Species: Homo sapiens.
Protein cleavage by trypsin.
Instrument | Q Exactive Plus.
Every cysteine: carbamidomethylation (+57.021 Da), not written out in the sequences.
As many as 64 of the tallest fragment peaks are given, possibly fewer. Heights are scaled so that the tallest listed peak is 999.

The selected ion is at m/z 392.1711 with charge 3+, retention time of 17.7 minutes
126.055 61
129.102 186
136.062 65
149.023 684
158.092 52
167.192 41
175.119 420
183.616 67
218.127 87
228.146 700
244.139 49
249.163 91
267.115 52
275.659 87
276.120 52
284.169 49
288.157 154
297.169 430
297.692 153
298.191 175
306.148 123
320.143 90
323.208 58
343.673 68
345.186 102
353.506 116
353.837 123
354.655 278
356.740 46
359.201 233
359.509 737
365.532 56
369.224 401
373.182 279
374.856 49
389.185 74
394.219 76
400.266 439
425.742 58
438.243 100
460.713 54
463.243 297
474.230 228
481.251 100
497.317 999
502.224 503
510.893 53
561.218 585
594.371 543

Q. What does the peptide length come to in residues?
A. The peptide is 9 residues long.

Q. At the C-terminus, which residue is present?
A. Arginine, R.

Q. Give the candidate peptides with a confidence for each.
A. RSEEHS(+79.97)PPR
ID confidence: 99%

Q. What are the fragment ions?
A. 175.119 [y1+], 369.224 [y3+], 244.139 [b2+], 373.182 [b3+], 502.224 [b4+], 320.143 [b5++], 158.092 [y1-NH3+], 438.243 [y4-H3PO4+], 288.157 [y5-H3PO4++], 460.713 [y8-H3PO4++], 354.655 [b6-H3PO4++], 345.186 [a3+], 474.230 [a4+], 359.509 [precursor-H3PO4+++]

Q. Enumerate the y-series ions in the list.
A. y1 and y3.

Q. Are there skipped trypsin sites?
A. 1 in total, after R1.